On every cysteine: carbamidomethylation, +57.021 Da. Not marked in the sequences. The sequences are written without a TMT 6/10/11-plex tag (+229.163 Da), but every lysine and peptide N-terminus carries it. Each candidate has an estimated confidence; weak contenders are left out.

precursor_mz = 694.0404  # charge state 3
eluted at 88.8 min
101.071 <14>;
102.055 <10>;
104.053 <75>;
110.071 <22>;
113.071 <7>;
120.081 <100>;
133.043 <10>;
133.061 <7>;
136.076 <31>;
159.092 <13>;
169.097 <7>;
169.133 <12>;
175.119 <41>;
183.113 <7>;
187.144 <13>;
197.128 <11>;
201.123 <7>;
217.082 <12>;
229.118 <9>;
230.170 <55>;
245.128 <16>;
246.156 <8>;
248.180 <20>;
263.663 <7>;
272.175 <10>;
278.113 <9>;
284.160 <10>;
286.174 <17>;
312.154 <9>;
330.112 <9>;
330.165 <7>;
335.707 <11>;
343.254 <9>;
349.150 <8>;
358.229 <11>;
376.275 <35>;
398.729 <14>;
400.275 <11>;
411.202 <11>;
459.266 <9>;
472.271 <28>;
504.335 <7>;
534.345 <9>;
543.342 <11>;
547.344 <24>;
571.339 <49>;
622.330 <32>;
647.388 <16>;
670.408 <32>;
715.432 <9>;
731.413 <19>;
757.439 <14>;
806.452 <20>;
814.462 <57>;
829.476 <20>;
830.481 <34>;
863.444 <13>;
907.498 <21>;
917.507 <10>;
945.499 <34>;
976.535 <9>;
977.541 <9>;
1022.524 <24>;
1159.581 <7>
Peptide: QNVVSGMLDTIAYNVAR
Chance of being right: 0.99
Mods: only the fixed ones
Chemical formula: C87[13C]4H151N24[15N]O28S
Calculated mass: 2079.0986 Da
Precursor mass error: +0.4 ppm
Explained intensity: 54%
Bond coverage: 14 of 16
Precursor neutral mass: 2079.099 Da
Residues the ladder does not order: I11-A12, N14-V15
Matched peaks:
- Imm-Q, 101.071
- Imm-M, 104.053
- Imm-Y, 136.076
- y1, 175.119
- int. LD-CO, 201.123
- int. DT, 217.082
- int. LD, 229.118
- tag ion, 230.170
- y2, 246.156
- int. YN, 278.113
- int. VVS, 286.174
- int. LDT-H2O, 312.154
- int. LDT, 330.165
- int. AYN, 349.150
- b1, 358.229
- y4, 459.266
- b2, 472.271
- a3, 543.342
- b3, 571.339
- y5, 622.330
- b4, 670.408
- b5, 757.439
- y7, 806.452
- b6, 814.462
- y8, 907.498
- a7, 917.507
- b7, 945.499
- y9, 1022.524

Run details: The peptides result from digestion with trypsin. Peptides were fragmented with HCD and the spectra were recorded on Q Exactive.